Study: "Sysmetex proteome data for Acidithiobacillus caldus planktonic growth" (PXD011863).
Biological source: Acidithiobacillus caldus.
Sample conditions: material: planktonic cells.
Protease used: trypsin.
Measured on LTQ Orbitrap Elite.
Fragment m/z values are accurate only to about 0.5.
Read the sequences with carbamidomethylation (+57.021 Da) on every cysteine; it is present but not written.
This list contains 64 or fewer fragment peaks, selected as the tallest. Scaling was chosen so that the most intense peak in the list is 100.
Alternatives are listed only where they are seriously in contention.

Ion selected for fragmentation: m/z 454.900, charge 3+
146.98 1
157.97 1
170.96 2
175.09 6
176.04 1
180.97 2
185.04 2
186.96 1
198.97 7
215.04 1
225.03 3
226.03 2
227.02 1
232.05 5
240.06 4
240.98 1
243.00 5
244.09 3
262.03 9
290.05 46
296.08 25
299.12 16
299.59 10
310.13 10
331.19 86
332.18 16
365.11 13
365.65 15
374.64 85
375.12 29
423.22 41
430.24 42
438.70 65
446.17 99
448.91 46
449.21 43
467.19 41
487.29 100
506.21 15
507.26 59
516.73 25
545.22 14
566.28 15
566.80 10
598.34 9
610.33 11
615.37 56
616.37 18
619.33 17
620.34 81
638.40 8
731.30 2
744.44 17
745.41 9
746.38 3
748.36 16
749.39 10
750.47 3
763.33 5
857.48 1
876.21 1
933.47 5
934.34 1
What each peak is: 175.09 y1, 232.05 b3, 310.13 b6++, 331.19 y3, 365.65 b7-H2O++, 374.64 b7++, 430.24 y4, 438.70 b8++, 448.91 parent-H2O+++, 467.19 b9++, 487.29 y5, 506.21 b5, 516.73 b10++, 545.22 b11++, 566.28 y10++, 598.34 y6-NH3, 615.37 y6, 616.37 y6 isotope, 619.33 b6, 638.40 y12++, 744.44 y7, 745.41 y7 isotope, 748.36 b7, 857.48 y8, 933.47 b9, 934.34 b9 isotope
Leading candidate: SGSHHIEQGVGVR 0.99
Modified residues: none; Molecular formula: C56H91N21O19; Calculated mass: 1361.6800 Da; Explained intensity: 56%; Backbone bonds with an ion: 10 of 12; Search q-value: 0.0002; From protein: Metalloprotease TldD (tldD, A0A1E7YRI2); Organism: Acidithiobacillus caldus; Order taken from the database: G2-S3